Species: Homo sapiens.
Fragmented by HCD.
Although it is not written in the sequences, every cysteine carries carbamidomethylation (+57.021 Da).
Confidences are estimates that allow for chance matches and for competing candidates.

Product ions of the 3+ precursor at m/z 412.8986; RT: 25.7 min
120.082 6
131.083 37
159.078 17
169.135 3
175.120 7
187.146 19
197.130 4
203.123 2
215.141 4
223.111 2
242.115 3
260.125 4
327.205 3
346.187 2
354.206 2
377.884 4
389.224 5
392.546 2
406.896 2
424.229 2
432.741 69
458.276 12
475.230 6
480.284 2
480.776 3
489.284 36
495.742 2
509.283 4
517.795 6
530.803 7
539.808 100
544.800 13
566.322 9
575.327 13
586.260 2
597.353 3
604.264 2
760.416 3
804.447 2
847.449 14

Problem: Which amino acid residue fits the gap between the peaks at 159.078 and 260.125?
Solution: Spacing 101.047 -> threonine (T), residue mass 101.048.

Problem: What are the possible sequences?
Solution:
* SATISYRPVSR, probability 99%

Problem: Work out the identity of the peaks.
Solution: y1 (175.120) | y4 (458.276) | y6++ (389.224) | y7++ (432.741) | y8++ (489.284) | y9++ (539.808) | y10++ (575.327) | b2 (159.078) | b3 (260.125) | y5-NH3 (597.353) | y6-NH3 (760.416) | y7-NH3 (847.449) | y7-NH3++ (424.229) | y8-H2O++ (480.284) | y9-H2O++ (530.803) | y10-H2O++ (566.322) | b3-H2O (242.115) | a2 (131.083) | prec-H2O+++ (406.896) | internal-PV-CO (169.135) | internal-TI-CO (187.146) | internal-PV (197.130) | internal-TI (215.141)

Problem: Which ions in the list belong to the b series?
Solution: b2 and b3.

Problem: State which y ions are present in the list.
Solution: y1, y4, y6, y7, y8, y9 and y10.

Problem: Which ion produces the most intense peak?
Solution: The identity of the m/z 539.808 peak is y9++: the last 9 residues (TISYRPVSR), charge 2+.